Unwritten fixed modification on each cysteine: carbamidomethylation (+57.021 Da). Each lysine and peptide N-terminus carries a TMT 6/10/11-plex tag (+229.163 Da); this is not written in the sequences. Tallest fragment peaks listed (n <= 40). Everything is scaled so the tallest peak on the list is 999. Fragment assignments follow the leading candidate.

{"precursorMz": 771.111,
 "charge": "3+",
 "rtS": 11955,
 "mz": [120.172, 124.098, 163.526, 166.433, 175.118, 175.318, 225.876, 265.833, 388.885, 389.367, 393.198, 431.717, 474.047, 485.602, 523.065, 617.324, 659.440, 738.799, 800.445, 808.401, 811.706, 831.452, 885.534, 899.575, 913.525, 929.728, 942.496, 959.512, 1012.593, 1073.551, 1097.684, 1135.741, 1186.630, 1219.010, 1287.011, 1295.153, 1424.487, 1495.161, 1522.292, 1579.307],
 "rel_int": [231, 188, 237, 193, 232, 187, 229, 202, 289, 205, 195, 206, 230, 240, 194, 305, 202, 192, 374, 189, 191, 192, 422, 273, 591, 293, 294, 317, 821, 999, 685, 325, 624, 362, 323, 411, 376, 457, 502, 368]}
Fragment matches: y1 175.118 | y5 617.324 | y7 831.452 | y8 959.512 | y9 1073.551 | y10 1186.630 | b5 800.445 | b6 913.525 | b7 1012.593 | y8-NH3 942.496 | a6 885.534
Candidate: RDDIAIVLINQTIAEEIR (99%)
Bonds covered: 9 of 17
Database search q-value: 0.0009
Observed mass: 2310.311 Da
Residues the ladder does not order: R1-A5, T12-I13, A14-I17

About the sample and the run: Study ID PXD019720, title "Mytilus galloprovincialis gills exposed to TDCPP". The specimen is from Mytilus galloprovincialis. Conditions of this sample: run type: fraction series; material: gills; mixed conditions: control, solvent control (acetone) and TDCPP 10 µg/L at 7 and 28 days; extract: high pH reversed-phase peptide fraction; fraction: fraction 4. Cleaved with trypsin. Measured on LTQ Orbitrap Elite.